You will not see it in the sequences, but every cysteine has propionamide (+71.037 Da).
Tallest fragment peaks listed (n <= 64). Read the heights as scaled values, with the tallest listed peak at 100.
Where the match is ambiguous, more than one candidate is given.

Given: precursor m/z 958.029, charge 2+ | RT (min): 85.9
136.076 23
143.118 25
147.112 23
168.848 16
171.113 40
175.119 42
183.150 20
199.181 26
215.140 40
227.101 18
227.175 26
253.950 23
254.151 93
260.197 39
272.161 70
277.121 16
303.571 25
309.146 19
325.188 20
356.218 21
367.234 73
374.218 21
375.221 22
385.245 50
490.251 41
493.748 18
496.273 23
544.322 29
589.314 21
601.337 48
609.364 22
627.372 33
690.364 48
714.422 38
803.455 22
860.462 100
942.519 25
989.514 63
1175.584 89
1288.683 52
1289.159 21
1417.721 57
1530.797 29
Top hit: GLTLIELWEGLTVDDIK
Conf.: secure
Modified residues: none | Molecular formula: C88H143N19O28 | Monoisotopic mass: 1914.0350 Da | Matched intensity: 72% | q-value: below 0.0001 | Protein match: Succinyl-CoA:3-ketoacid-coenzyme A transferase (OXCT1, A0A3Q1LIX4) | Organism: Bos taurus | Order not fixed by the main ion series: G1-L2
Identified fragments: 147.112 (y1); 260.197 (y2); 375.221 (y3); 490.251 (y4); 589.314 (y5); 690.364 (y6); 803.455 (y7); 860.462 (y8); 989.514 (y9); 1175.584 (y10); 1288.683 (y11); 1417.721 (y12); 1530.797 (y13); 171.113 (b2); 272.161 (b3); 385.245 (b4); 627.372 (b6); 254.151 (b3-H2O); 367.234 (b4-H2O); 609.364 (b6-H2O); 143.118 (a2); 199.181 (internal LI-CO); 215.140 (internal LT); 227.175 (internal LI); 356.218 (internal LIE)

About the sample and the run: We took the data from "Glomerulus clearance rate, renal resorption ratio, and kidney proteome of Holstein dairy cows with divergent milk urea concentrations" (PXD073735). The sample under study is from Bos taurus. Conditions of this sample: strain: German Holstein; material: kidney cortex and medulla; medium: total mixed ration, 15% crude protein. Protease for the digest: trypsin. The data come from Q Exactive HF.